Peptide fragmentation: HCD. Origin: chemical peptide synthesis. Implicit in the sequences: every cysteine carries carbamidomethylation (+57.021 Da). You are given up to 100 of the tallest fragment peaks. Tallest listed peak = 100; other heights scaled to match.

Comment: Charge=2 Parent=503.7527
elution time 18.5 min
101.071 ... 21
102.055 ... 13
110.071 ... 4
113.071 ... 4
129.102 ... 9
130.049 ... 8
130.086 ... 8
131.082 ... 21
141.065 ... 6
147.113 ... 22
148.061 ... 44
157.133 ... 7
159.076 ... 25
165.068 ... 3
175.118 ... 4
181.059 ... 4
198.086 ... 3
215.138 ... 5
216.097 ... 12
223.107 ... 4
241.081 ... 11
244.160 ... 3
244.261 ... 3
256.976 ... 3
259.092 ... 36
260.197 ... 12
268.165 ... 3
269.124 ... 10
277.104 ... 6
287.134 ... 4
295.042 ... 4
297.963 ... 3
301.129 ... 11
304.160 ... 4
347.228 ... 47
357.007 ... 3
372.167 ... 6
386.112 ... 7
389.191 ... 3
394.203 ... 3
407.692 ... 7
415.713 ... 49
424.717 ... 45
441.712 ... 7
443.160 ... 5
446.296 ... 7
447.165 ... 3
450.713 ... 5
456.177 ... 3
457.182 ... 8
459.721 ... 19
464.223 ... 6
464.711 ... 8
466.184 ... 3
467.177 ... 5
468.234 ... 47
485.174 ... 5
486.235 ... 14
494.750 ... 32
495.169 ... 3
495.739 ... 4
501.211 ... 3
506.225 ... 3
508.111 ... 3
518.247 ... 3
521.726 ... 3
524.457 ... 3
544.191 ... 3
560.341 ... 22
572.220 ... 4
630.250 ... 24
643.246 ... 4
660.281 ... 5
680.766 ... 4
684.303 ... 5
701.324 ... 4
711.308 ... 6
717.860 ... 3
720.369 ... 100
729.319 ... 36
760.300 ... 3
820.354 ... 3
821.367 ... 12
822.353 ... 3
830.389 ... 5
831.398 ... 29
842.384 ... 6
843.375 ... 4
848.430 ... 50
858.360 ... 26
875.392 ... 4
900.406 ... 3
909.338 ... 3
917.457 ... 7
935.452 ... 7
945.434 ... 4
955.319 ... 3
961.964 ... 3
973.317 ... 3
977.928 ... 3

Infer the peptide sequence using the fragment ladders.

The precursor at m/z 503.7527 with charge 2+ has a neutral mass of 1005.491 Da.

The y series is read from the C-terminus and starts from water plus a proton (19.018):
y1 147.113: +128.095 = K
y2 260.197: +113.084 = L/I
y3 347.228: +87.031 = S
y4 446.296: +99.068 = V
y5 560.341: +114.045 = N
y6 720.369: +160.028 = C(+57.02)
y7 848.430: +128.061 = Q
y8 935.452: +87.022 = S
Beyond the last y ion, up to the whole peptide (MH+): 71.05 = A

From a start of one proton (1.007), the b ions read from the N-terminal end:
b2 159.076: +158.069 = tentatively A + S, or G + T, order unknown
b3 287.134: +128.058 = Q
b4 447.165: +160.031 = C(+57.02)
b6 660.281: +213.116 = tentatively G + R, or N + V, order unknown
Step from the final b ion to the whole peptide (MH+ - H2O): 328.21 = a stretch of undetermined residues

The matched peptide reads ASQCNVSLK and has a calculated mass of 1005.491 Da. Telling L from I takes more than these masses.

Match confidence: 0.99
Annotated peaks: immonium Q 101.071, y1-H2O 129.102, y1-NH3 130.086, a2 131.082, b2-H2O 141.065, y1 147.113, b2 159.076, internal-SQ-H2O 198.086, y4-NH3++ 215.138, internal-SQ 216.097, y2 260.197, b3-H2O 269.124, b3 287.134, y3 347.228, y7-H2O++ 415.713, y7++ 424.717, y4 446.296, b4 447.165, y8-NH3++ 459.721, y8++ 468.234, p-H2O++ 494.750, y5 560.341, b6-NH3 643.246, b6 660.281, y6 720.369, y7-NH3 831.398, b8-H2O 842.384, y7 848.430, y8-H2O 917.457, y8 935.452